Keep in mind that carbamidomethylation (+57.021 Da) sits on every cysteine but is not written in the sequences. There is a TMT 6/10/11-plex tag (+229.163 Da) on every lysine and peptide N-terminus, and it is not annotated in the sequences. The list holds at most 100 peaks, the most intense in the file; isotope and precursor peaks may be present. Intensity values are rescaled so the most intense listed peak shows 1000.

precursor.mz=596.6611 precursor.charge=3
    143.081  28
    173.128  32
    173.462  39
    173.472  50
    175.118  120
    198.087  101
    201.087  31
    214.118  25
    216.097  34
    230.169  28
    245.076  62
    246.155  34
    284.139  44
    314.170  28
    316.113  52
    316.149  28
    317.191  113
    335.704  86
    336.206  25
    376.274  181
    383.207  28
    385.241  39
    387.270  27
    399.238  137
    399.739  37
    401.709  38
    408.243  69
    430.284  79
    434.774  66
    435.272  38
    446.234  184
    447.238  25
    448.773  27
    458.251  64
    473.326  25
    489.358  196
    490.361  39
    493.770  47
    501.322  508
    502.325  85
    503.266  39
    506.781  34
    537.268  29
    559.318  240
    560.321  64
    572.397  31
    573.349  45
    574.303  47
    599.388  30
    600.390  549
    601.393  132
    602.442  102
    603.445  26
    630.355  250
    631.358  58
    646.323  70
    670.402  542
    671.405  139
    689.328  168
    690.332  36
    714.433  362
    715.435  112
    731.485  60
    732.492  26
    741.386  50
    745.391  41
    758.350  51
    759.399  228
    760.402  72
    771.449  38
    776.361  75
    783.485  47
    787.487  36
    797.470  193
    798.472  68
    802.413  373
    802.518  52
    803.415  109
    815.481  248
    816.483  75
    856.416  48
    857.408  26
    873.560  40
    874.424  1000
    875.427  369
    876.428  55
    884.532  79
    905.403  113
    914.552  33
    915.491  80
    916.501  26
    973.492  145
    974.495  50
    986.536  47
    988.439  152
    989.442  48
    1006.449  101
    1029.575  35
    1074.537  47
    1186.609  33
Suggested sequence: SIAVNTVDEALEAAR - 99%
Modified residues: only the fixed ones
Molecular formula: C73[13C]4H131N20[15N]O27
Monoisotopic mass: 1786.9628 Da
Intensity explained: 59%
Cleavages seen: 13 of 14
Taxon: Chaetomium thermophilum
Peak annotations: 874.424 y8, 600.390 b4, 501.322 b3, 875.427 y8 isotope, 714.433 b5, 630.355 y6, 815.481 b6, 559.318 y5, 759.399 y7, 797.470 b6-H2O, 446.234 y4, 973.492 y9, 601.393 b4 isotope, 175.118 y1, 317.191 y3, 715.435 b5 isotope, 198.087 internal NT-H2O, 502.325 b3 isotope, 430.284 b2, 816.483 b6 isotope, 760.402 y7 isotope, 798.472 b6-H2O isotope, 560.321 y5 isotope, 245.076 internal DE, 631.358 y6 isotope, 876.428 y8 2nd isotope, 316.113 internal DEA, 974.495 y9 isotope, 741.386 y7-H2O, 856.416 y8-H2O, 1074.537 y10, 787.487 a6, 1029.575 b8, 216.097 internal NT, 246.155 y2, 914.552 b7, 201.087 internal EA, 572.397 a4, 314.170 internal EAL, 143.081 internal AA, 316.149 internal TVD, 230.169 whole tag, 447.238 y4 isotope, 473.326 a3, 214.118 internal VN
Likely also present: ASEEVGIAAELIK/3 at m/z 596.69, with 376.274 y1, 489.358 y2, 602.442 y3, 646.323 b4, 731.485 y4, 745.391 b5, 802.413 b6, 802.518 y5, 873.560 y6, 915.491 b7, 986.536 b8, 1186.609 b10

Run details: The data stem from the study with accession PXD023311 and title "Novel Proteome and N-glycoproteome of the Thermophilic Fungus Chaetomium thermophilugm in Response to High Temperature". This one is from Thermochaetoides thermophila. Sample conditions: strain: CGMCC 3.17990; material: mycelium; medium: CCM medium; time: 3 days growth; temperature: 30, 50 and 55 °C mixed in one TMT set; fraction: 11. Digestion: trypsin. Fragmentation: HCD; instrument: Q Exactive Plus.